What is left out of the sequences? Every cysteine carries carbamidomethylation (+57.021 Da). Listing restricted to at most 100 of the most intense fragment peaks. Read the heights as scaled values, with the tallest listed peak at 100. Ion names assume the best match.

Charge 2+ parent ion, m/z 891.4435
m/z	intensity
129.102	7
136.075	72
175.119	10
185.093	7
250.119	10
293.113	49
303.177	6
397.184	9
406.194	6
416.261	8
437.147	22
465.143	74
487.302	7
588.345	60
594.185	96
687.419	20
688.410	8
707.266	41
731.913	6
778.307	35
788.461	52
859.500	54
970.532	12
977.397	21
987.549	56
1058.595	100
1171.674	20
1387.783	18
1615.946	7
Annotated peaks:
y1 175.119
y2 303.177
y3 416.261
y4 487.302
y5 588.345
y6 687.419
y7 788.461
y8 859.500
y9 987.549
y10 1058.595
y11 1171.674
y9-NH3 970.532
b9-NH3 977.397
internal YE 293.113
internal YEI 406.194
imm. Y 136.075
Ranked matches:
1. CSAYEIAQATVTALQR, probability 0.99
PTMs: only the fixed ones
Chemical formula: C75H124N22O26S
Mass error: -3.0 ppm
Organism: Nezara viridula
Precursor neutral mass: 1780.872 Da

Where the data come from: The origin of the sample is Nezara viridula. Sample details: material: salivary glands; sex and stage: mature female; extract: soluble protein extract, trypsin digest. Cleavage enzyme: trypsin. The instrument was Q Exactive Plus.